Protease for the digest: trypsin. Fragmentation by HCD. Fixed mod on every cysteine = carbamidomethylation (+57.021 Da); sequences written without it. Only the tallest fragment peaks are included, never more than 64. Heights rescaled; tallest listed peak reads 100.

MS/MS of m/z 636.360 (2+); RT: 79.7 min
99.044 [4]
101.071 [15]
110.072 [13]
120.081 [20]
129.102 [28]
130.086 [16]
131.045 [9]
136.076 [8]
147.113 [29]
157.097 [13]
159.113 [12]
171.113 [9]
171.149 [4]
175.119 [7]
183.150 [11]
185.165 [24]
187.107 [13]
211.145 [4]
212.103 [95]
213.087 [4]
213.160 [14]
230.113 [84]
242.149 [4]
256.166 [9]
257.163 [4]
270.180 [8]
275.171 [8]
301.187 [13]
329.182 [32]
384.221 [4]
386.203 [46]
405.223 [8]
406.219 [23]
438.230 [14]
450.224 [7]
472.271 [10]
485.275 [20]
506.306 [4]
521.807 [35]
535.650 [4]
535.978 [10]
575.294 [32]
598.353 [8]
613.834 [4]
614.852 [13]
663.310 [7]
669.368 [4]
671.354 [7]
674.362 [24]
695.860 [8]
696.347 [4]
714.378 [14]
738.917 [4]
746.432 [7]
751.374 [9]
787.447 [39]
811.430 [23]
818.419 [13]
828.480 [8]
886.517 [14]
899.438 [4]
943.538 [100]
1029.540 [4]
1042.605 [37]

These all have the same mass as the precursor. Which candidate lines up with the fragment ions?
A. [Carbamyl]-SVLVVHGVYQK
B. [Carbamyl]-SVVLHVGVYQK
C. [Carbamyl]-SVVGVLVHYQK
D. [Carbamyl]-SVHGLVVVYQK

C
Per candidate, the matched b and y ions number 7 for A, 10 for B, 17 for C and 7 for D.

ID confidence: firm
Matched peaks:
- 943.538: y8
- 212.103: b2-H2O
- 230.113: b2
- 386.203: b4
- 787.447: y6
- 1042.605: y9
- 521.807: y9^2
- 329.182: b3
- 575.294: y4
- 147.113: y1
- 129.102: y1-H2O
- 185.165: internal VL-CO
- 674.362: y5
- 485.275: b5
- 130.086: y1-NH3
- 101.071: Q immonium
- 438.230: y3
- 213.160: internal VL
- 886.517: y7
- 157.097: internal VG
- 110.072: H immonium
- 301.187: a3
- 472.271: y8^2
- 256.166: internal VVG
- 131.045: b1
- 270.180: internal GVL
- 136.076: Y immonium
- 598.353: b6
- 275.171: y2
- 257.163: y2-H2O